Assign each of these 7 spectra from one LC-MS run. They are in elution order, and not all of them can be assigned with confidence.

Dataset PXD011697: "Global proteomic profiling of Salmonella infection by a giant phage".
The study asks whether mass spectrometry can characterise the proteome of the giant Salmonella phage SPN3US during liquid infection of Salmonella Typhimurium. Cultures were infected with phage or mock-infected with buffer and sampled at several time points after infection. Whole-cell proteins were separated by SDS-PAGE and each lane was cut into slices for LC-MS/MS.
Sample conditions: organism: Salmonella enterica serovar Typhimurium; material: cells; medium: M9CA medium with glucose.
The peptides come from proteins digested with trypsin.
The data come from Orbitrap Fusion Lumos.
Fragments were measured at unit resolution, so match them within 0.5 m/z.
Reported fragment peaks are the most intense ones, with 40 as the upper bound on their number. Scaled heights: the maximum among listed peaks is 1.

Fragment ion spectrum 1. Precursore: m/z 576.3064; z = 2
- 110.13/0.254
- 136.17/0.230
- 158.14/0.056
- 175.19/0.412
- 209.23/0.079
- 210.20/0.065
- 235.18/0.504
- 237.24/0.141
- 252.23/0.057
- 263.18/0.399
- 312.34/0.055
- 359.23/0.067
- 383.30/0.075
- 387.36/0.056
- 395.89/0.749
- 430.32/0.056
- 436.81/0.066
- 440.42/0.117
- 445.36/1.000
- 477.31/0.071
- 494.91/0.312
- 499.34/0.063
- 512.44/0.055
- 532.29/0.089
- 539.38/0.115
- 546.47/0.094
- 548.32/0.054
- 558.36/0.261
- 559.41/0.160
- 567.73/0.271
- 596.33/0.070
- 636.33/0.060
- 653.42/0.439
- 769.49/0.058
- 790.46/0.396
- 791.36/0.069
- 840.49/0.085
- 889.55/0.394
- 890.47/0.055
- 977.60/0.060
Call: none found

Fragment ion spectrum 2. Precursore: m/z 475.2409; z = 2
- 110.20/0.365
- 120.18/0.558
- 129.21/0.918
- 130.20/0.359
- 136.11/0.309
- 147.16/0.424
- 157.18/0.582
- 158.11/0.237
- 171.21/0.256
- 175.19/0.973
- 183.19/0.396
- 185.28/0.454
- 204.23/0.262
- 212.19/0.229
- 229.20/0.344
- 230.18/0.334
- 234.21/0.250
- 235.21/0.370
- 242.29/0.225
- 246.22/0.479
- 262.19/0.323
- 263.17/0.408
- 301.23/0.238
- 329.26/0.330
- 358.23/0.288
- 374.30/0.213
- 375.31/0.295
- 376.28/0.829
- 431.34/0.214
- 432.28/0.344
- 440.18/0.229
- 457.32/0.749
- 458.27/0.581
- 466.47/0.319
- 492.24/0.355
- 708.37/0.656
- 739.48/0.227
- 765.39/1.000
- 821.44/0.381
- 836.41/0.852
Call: IAGTDVW[Dioxidation]R
Confidence in the match: 0.90
Peaks accounted for: 157.18 a2; 175.19 y1; 185.28 b2; 242.29 b3; 374.30 y6-H2O++; 375.31 y2-H2O; 440.18 b5-H2O; 466.47 precursor-H2O++; 492.24 y3; 708.37 y5; 765.39 y6; 836.41 y7

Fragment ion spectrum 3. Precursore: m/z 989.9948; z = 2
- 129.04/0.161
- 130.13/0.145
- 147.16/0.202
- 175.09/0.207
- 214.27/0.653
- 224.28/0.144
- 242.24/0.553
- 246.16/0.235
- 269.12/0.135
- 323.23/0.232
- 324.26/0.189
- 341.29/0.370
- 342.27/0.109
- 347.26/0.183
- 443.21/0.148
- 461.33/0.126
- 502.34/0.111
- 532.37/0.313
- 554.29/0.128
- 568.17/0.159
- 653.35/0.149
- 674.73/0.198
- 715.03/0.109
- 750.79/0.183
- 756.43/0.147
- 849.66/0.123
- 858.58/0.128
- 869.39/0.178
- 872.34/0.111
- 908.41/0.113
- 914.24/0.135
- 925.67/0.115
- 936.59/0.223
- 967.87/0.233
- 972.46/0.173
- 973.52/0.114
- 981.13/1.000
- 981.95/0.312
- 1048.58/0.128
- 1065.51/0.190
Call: no confident match

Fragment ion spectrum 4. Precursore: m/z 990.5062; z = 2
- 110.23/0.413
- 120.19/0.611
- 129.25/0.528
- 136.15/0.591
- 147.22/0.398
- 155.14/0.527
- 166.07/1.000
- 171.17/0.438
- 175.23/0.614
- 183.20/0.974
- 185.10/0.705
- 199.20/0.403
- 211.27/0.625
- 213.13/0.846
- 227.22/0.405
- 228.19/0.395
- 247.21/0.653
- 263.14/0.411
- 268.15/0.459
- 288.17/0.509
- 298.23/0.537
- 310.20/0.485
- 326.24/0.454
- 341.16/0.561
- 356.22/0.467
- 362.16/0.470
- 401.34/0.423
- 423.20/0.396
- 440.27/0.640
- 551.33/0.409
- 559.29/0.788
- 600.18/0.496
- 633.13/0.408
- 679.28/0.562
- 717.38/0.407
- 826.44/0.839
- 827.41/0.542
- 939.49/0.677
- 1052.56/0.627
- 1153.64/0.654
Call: [Delta:H(2)C(2)]-EGINC[Carbamidomethyl]NLTLLFSFAQAR
Confidence in the match: 0.90
Peaks accounted for: 120.19 immonium F; 175.23 y1; 185.10 a2; 213.13 b2; 298.23 a3; 326.24 b3; 356.22 y3-H2O; 423.20 b4-NH3; 440.27 b4; 600.18 b5; 679.28 y6; 826.44 y7; 939.49 y8; 1052.56 y9; 1153.64 y10

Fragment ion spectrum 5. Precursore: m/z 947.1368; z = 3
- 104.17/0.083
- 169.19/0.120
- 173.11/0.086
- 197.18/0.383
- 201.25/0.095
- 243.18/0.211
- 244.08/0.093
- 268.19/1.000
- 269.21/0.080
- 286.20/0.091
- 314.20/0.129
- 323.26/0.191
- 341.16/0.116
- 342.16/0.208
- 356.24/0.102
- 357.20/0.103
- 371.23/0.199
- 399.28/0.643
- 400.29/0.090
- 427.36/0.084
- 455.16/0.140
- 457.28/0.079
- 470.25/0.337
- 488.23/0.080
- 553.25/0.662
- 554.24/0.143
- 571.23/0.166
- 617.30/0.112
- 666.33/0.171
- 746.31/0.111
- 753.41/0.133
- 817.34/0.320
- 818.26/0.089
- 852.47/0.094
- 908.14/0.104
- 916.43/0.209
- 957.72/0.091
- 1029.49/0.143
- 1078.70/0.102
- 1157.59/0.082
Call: [Delta:H(2)C(2)]-LGAMATINQVIDQETAQLVAEEM[Oxidation]GHK
Confidence in the match: 0.90
Peaks accounted for: 104.17 immonium M; 169.19 a2; 197.18 b2; 268.19 b3; 286.20 b6++; 323.26 y3-H2O; 341.16 y3; 371.23 a4; 399.28 b4; 400.29 b4 isotope; 470.25 b5; 488.23 y4; 553.25 b6-H2O; 554.24 b6-H2O isotope; 571.23 b6; 617.30 y5; 666.33 b7-H2O; 746.31 y6; 817.34 y7; 818.26 y7 isotope; 908.14 y16++; 916.43 y8; 957.72 y17++; 1029.49 y9; 1078.70 y19++; 1157.59 y10

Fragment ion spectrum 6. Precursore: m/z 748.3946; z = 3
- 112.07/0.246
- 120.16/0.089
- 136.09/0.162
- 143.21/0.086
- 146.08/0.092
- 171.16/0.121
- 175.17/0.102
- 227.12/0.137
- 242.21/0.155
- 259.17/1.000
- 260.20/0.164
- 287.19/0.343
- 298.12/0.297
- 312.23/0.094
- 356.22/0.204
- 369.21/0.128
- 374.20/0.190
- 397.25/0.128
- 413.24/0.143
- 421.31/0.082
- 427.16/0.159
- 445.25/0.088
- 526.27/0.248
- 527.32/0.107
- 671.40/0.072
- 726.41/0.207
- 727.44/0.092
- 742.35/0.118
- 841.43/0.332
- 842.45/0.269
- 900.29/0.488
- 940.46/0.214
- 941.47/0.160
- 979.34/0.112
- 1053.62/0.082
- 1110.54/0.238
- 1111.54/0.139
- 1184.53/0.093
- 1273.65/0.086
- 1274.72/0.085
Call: [Delta:H(2)C(2)]-FLSAPEAVEYGLVDSILTHR
Confidence in the match: 0.85
Peaks accounted for: 120.16 immonium F; 136.09 immonium Y; 146.08 a1; 175.17 y1; 259.17 a2; 287.19 b2; 312.23 y2; 356.22 b3-H2O; 374.20 b3; 413.24 y3; 421.31 y7++ or b8++; 427.16 b4-H2O; 445.25 b4; 526.27 y4; 527.32 y4 isotope; 671.40 b6; 726.41 y6; 727.44 y6 isotope; 742.35 b7; 841.43 y7 or b8; 900.29 y16++; 940.46 y8; 941.47 y8 isotope; 979.34 y18++; 1053.62 y9; 1110.54 y10; 1111.54 y10 isotope; 1273.65 y11; 1274.72 y11 isotope

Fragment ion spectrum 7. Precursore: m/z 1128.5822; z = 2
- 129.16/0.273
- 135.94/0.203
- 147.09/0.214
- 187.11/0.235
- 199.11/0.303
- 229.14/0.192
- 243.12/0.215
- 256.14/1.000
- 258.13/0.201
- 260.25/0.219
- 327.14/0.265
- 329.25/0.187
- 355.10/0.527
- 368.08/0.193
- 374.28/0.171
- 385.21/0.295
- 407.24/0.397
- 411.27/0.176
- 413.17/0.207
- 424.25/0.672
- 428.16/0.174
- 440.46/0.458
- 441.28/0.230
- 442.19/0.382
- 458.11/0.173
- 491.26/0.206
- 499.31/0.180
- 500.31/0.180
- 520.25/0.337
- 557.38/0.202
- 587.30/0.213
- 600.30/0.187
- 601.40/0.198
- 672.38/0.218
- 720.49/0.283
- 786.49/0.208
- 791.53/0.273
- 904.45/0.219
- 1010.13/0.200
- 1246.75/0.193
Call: [Delta:H(2)C(2)]-DGGVSYQNYVNELASLLFLK
Confidence in the match: 0.90
Peaks accounted for: 129.16 y1-H2O; 135.94 immonium Y; 147.09 y1; 199.11 b2; 243.12 y2-NH3; 256.14 b3; 260.25 y2; 327.14 a4; 355.10 b4; 407.24 y3; 424.25 b5-H2O; 442.19 b5; 520.25 y4; 587.30 b6-H2O; 720.49 y6; 791.53 y7; 904.45 y8; 1246.75 y11